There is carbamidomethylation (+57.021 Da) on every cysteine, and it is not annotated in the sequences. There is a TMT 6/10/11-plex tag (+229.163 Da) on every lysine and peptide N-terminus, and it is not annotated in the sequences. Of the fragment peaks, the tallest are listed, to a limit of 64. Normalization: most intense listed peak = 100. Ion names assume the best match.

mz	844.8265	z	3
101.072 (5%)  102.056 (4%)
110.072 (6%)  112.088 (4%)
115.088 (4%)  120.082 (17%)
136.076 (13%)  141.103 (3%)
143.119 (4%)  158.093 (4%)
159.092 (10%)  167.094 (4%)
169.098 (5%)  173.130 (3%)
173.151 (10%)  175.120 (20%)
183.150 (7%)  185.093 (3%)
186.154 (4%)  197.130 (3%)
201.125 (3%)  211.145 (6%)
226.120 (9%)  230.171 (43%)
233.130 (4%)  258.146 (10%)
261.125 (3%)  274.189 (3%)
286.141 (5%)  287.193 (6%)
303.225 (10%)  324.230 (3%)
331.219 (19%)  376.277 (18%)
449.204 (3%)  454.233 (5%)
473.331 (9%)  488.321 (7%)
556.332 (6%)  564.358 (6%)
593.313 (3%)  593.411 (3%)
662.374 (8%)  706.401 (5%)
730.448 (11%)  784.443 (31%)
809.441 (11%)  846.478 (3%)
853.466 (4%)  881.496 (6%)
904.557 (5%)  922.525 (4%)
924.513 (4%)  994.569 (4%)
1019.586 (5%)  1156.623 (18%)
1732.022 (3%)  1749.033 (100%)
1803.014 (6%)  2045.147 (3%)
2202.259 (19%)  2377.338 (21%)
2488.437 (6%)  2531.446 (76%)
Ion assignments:
175.120	y1 +R
274.189	y2 +V
488.321	y4 +LT
730.448	y6 +LE
1156.623	y10
1749.033	y15
2202.259	y19
331.219	b1 +T
556.332	b3 +PQ
784.443	b5 +ID
881.496	b6 +P
1803.014	b14
2045.147	b16 +LE
158.093	y1-NH3
1732.022	y15-NH3
303.225	a1
173.130	internal-TV-CO
183.150	internal-PI-CO
197.130	internal-PV
201.125	internal-TV
211.145	internal-PI
226.120	internal-PQ
324.230	internal-PIL
454.233	internal-PQID
593.411	internal-PILLR
101.072	imm Q
102.056	imm E
112.088	imm R-NH3
230.171	intact tag
Candidates, best first: {"TPQIDPILLRPVDDLELTVR": "very high"}
Molecular formula: C111[13C]4H195N28[15N]O34; Intensity explained: 54%; Bonds covered: 9 of 19; Taxon: Cupriavidus necator; Precursor neutral mass: 2531.458 Da; Residues whose order the peaks leave open: P2-Q3, I4-D5, I7-R10, P11-D14, L15-E16, L17-T18

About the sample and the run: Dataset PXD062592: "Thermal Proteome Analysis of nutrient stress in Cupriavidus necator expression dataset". Taxonomy: Cupriavidus necator H16. Sample conditions: strain: H16; material: cells. The peptides result from digestion with trypsin. For these measurements the instrument was Q Exactive. These are deconvoluted peaks, so an ion of higher charge, the precursor included, can appear at its 1+ m/z.